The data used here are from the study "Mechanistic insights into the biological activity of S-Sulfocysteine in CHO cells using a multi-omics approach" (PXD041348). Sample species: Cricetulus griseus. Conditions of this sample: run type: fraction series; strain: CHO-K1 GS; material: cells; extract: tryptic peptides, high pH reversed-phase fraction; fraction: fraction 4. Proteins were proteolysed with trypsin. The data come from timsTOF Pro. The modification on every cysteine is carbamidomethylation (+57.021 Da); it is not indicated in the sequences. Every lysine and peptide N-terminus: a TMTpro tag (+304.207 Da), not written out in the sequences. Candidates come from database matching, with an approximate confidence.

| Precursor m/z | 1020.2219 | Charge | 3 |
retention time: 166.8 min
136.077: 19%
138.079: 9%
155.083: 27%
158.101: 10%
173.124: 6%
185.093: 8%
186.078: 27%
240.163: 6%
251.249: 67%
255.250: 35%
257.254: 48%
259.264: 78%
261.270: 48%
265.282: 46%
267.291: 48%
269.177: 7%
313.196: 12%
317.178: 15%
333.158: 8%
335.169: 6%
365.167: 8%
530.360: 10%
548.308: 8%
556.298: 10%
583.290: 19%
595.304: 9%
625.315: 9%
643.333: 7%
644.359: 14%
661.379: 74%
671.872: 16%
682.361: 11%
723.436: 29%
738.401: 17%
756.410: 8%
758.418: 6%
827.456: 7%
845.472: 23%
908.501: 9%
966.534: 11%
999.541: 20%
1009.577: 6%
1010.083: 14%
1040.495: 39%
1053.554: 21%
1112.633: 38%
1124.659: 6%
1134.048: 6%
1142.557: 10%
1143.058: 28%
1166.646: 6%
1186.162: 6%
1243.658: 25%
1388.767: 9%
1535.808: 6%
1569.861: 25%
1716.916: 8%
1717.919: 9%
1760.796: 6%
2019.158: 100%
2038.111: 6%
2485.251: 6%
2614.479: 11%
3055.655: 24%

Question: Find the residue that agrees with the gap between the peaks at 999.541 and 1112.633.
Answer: With a residue mass of 113.084, leucine or isoleucine (L/I) matches the gap of 113.092.

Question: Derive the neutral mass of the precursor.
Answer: It comes to 3057.644 Da, via (m/z − 1.00728) × 3.

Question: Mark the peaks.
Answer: 1040.495 (y9); 1569.861 (y11); 1716.916 (y12); 908.501 (y13++); 548.308 (b2); 661.379 (b3); 845.472 (b5); 999.541 (b7); 1112.633 (b8); 1243.658 (b9); 2019.158 (b13); 1010.083 (b13++); 1186.162 (b17++); 1388.767 (b20++); 644.359 (b3-NH3); 827.456 (b5-H2O); 583.290 (int. PSPGLM); 136.077 (imm Y); 1717.919 (y12 isotope)

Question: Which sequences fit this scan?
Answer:
1. DQIPSPGLMVFPKPPSALEYTY | firm